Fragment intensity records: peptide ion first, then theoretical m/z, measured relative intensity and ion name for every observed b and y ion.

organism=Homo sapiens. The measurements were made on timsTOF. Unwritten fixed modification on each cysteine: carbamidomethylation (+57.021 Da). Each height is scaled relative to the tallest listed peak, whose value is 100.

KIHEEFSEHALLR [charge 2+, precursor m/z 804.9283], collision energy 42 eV
* 379.245(58) "b3"
* 401.287(95) "y3"
* 472.324(42) "y4"
* 508.288(54) "b4"
* 609.383(100) "y5"
* 637.330(64) "b5"
* 738.426(46) "y6"
* 784.399(69) "b6"
* 825.458(70) "y7"
* 871.431(46) "b7"
* 972.526(56) "y8"
* 1000.473(39) "b8"
* 1101.569(24) "y9"
* 1137.532(46) "b9"
* 1230.611(41) "y10"
* 1367.670(47) "y11"

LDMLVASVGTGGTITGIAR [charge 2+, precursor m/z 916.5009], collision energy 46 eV
* 229.118(85) "b2"
* 360.159(100) "b3"
* 473.243(67) "b4"
* 572.311(49) "b5"
* 630.393(33) "y6"
* 643.348(73) "b6"
* 730.380(16) "b7"
* 731.441(41) "y7"
* 788.462(44) "y8"
* 829.449(75) "b8"
* 845.484(92) "y9"
* 946.532(46) "y10"
* 1003.553(66) "y11"
* 1102.621(7) "y12"
* 1189.654(22) "y13"
* 1260.691(25) "y14"
* 1359.759(39) "y15"
* 1472.843(34) "y16"

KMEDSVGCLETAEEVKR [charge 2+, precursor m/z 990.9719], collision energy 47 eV
* 389.185(37) "b3"
* 402.282(100) "y3"
* 504.212(74) "b4"
* 591.244(50) "b5"
* 660.367(31) "y5"
* 690.313(36) "b6"
* 747.334(73) "b7"
* 907.365(94) "b8"
* 1020.449(28) "b9"
* 1074.579(74) "y9"
* 1291.631(50) "y11"
* 1390.699(78) "y12"

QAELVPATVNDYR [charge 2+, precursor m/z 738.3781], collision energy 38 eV
* 329.146(23) "b3"
* 442.230(41) "b4"
* 453.209(23) "y3"
* 541.298(29) "b5"
* 767.368(12) "y6"
* 838.405(13) "y7"
* 935.458(100) "y8"
* 1034.526(17) "y9"
* 1147.611(6) "y10"
* 1276.653(6) "y11"

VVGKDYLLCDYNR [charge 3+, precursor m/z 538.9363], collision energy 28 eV
* 289.162(34) "y2"
* 364.145(34) "y5^2"
* 420.687(35) "y6^2"
* 452.225(26) "y3"
* 499.287(18) "b5"
* 567.252(39) "y4"
* 662.351(44) "b6"
* 708.832(43) "y11^2"
* 727.283(100) "y5"
* 758.367(54) "y12^2"
* 775.435(37) "b7"
* 840.367(43) "y6"
* 888.519(10) "b8"
* 953.451(16) "y7"
* 1116.514(22) "y8"
* 1231.541(14) "y9"

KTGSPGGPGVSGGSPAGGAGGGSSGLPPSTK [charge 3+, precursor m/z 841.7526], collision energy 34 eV
* 494.259(79) "y11^2"
* 529.298(60) "y5"
* 615.310(95) "y15^2"
* 699.355(100) "y17^2"
* 699.404(71) "y7"
* 704.844(63) "b18^2"
* 768.874(59) "b20^2"
* 786.436(43) "y8"
* 838.442(60) "b10"
* 843.408(54) "y21^2"
* 873.468(30) "y9"
* 912.927(83) "b24^2"
* 925.474(67) "b11"
* 930.489(55) "y10"
* 997.980(45) "b26^2"
* 998.490(100) "y25^2"
* 1044.532(48) "y12"
* 1115.569(21) "y13"
* 1126.549(81) "b14"
* 1172.591(45) "y14"
* 1300.649(19) "y16"
* 1397.702(42) "y17"

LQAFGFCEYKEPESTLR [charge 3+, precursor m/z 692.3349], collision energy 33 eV
* 242.150(22) "b2"
* 288.203(12) "y2"
* 313.187(10) "b3"
* 389.251(11) "y3"
* 460.255(2) "b4"
* 476.283(11) "y4"
* 480.261(36) "y8^2"
* 517.277(11) "b5"
* 605.325(9) "y5"
* 626.314(14) "y10^2"
* 664.345(6) "b6"
* 687.313(18) "b11^2"
* 702.378(42) "y6"
* 706.330(16) "y11^2"
* 779.864(19) "y12^2"
* 800.361(11) "b13^2"
* 808.375(37) "y13^2"
* 824.376(8) "b7"
* 831.421(13) "y7"
* 881.909(49) "y14^2"
* 917.427(100) "y15^2"
* 953.419(21) "b8"
* 959.516(9) "y8"
* 981.457(35) "y16^2"
* 1122.579(9) "y9"
* 1251.622(6) "y10"
* 1411.652(15) "y11"

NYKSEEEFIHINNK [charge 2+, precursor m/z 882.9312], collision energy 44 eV
* 278.114(100) "b2"
* 375.199(26) "y3"
* 493.241(15) "b4"
* 622.283(56) "b5"
* 625.342(51) "y5"
* 738.426(47) "y6"
* 751.326(37) "b6"
* 1014.537(37) "y8"
* 1027.437(47) "b8"
* 1140.521(50) "b9"
* 1272.622(22) "y10"
* 1277.580(40) "b10"
* 1390.664(27) "b11"